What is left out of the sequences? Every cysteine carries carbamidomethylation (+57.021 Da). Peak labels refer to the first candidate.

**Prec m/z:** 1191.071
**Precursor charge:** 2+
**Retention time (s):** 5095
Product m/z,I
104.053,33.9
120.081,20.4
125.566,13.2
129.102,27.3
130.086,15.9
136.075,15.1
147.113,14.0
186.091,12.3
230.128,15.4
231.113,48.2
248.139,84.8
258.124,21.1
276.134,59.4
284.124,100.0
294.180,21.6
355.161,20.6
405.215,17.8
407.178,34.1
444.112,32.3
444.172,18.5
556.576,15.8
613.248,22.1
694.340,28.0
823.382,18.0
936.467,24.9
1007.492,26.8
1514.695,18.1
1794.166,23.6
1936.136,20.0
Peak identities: 284.124 is int. PAD; 248.139 is a2; 276.134 is b2; 407.178 is b3; 104.053 is Imm-M; 694.340 is y6; 129.102 is y1-18; 1007.492 is y9; 936.467 is y8; 613.248 is int. PADAEE; 294.180 is y2; 258.124 is b2-18; 355.161 is int. PADA; 120.081 is Imm-F; 823.382 is y7; 405.215 is y3-18; 130.086 is y1-17; 147.113 is y1
Proposed peptide: QFMPADAEELELALEDGVEFK (confidence 90%)
Mods: none; Formula: C106H161N23O37S; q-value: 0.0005; Measured neutral mass: 2380.127 Da

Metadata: Experimental condition: material: cell pellet. Digest: trypsin. The mass spectrometer used for acquisition was Q Exactive.